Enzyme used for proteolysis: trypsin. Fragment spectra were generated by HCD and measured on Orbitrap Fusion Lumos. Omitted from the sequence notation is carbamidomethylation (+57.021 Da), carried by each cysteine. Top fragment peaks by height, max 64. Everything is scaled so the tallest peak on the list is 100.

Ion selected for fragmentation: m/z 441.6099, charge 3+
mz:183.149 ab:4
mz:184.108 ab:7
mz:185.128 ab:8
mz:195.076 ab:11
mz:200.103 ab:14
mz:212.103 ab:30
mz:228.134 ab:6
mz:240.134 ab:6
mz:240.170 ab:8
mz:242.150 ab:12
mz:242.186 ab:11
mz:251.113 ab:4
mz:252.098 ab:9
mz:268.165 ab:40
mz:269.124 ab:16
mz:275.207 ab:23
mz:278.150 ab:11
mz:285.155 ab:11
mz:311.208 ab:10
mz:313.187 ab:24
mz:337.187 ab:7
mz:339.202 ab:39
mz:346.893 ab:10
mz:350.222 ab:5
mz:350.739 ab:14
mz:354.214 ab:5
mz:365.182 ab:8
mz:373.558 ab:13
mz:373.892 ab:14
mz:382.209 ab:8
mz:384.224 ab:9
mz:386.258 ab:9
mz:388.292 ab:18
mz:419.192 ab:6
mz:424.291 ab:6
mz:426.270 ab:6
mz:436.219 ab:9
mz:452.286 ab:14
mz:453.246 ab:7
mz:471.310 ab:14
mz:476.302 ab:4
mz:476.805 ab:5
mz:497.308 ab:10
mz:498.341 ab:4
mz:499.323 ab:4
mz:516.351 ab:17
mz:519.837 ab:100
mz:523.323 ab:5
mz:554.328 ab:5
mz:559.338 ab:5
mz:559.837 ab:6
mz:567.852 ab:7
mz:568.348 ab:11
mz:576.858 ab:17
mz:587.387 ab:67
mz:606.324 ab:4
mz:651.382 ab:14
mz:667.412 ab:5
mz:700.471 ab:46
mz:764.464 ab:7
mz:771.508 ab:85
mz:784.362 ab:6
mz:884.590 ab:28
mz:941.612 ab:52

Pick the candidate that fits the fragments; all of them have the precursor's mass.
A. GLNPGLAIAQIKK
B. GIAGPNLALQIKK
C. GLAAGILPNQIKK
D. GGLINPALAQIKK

It's A: GLNPGLAIAQIKK.

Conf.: 99%
Annotated peaks: 275.207 y2; 388.292 y3; 516.351 y4; 587.387 y5; 700.471 y6; 350.739 y6^2; 771.508 y7; 386.258 y7^2; 884.590 y8; 941.612 y9; 471.310 y9^2; 519.837 y10^2; 346.893 y10^3; 576.858 y11^2; 285.155 b3; 382.209 b4; 498.341 y4-H2O; 499.323 y4-NH3; 568.348 y11-NH3^2; 365.182 b4-NH3; 606.324 b7-NH3; 354.214 a4; 184.108 NP-CO internal; 185.128 LA internal; 200.103 AQ internal; 212.103 NP internal; 228.134 LN internal; 242.150 QI internal; 242.186 IK internal; 268.165 PGL internal; 269.124 NPG internal; 313.187 IAQ internal; 339.202 PGLA internal; 384.224 AIAQ internal; 426.270 IAQI internal; 452.286 PGLAI internal; 523.323 PGLAIA internal